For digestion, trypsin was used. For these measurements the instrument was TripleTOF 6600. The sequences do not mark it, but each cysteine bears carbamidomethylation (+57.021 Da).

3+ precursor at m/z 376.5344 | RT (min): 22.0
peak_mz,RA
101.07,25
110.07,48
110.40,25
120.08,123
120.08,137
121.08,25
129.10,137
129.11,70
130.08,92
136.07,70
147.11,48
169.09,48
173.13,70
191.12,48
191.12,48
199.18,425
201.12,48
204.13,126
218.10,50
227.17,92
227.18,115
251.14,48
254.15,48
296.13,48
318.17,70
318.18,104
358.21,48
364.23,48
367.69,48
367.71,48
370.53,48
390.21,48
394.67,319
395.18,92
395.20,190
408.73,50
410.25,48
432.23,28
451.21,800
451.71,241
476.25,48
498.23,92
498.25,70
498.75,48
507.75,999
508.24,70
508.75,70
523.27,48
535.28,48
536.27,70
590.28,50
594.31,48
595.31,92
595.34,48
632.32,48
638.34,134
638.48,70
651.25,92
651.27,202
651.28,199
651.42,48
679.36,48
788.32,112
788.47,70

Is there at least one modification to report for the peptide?
None to report.

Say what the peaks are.
147.11 y_1 | 204.13 y_2 | 318.18 y_4 | 536.27 y_6 | 651.28 y_7 | 788.32 y_8 | 394.67 y_8^2+ | 451.21 y_9^2+ | 507.75 y_10^2+ | 227.17 b_2 | 679.36 b_6 | 129.10 y_1-H2O | 130.08 y_1-NH3 | 498.75 y_10-H2O^2+ | 199.18 a_2 | 370.53 prec-H2O^3+ | 251.14 int LH | 364.23 int LLH | 395.18 y_8^2+ M+1 | 451.71 y_9^2+ M+1

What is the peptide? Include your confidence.
ILLHDSMGGGK, probability 0.99

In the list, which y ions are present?
y1, y2, y4, y6, y7, y8, y9 and y10.

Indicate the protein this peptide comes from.
GH10 domain-containing protein (VIT_18s0001g08370, F6H158), residues 254 to 264 (not unique: other genes encoding it, 2).

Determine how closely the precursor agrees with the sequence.
The calculated m/z equals 376.5341; accordingly, the error equals +0.8 ppm.